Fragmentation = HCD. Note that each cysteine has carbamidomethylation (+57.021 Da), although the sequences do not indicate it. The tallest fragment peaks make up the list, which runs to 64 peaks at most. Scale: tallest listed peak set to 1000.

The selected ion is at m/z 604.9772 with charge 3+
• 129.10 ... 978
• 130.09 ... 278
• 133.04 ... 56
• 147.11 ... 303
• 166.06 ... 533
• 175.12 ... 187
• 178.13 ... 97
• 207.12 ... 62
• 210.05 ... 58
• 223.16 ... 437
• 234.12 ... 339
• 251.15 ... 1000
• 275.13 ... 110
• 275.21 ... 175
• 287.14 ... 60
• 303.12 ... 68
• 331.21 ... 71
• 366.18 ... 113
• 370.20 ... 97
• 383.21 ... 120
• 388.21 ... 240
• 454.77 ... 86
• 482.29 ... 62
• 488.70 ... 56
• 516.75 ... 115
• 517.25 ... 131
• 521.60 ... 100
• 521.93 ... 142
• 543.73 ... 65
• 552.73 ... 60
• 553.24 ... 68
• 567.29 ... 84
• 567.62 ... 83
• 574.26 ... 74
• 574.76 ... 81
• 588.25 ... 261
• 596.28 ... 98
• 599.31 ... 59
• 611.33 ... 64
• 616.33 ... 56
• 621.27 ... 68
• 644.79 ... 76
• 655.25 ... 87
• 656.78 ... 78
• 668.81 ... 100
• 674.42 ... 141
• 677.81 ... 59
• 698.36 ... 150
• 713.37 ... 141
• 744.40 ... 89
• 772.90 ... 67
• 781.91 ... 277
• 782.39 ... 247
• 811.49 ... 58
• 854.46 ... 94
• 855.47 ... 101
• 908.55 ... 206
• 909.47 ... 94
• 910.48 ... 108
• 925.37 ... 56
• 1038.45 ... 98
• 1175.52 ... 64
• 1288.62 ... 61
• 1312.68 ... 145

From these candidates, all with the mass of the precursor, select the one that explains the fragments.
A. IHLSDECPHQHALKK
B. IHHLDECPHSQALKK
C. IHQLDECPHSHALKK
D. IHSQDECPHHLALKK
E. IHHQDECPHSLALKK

Which one? B, IHHLDECPHSQALKK.

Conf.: 0.99
Marked peaks:
b2: 251.15
y1-H2O: 129.10
a2: 223.16
y1: 147.11
y1-NH3: 130.09
y13 2+: 781.91
b3: 388.21
y8: 908.55
y2: 275.21
y13 3+ isotope: 521.93
y12 2+: 713.37
y6: 674.42
internal HLD: 366.18
b11-H2O 2+: 668.81
y13 3+: 521.60
b3-H2O: 370.20
y8 2+: 454.77
y14 3+: 567.29
y13-H2O 2+: 772.90
internal SQA: 287.14
y10 2+: 599.31
b11 2+: 677.81
y7: 811.49
b5: 616.33
imm(C(cam)): 133.04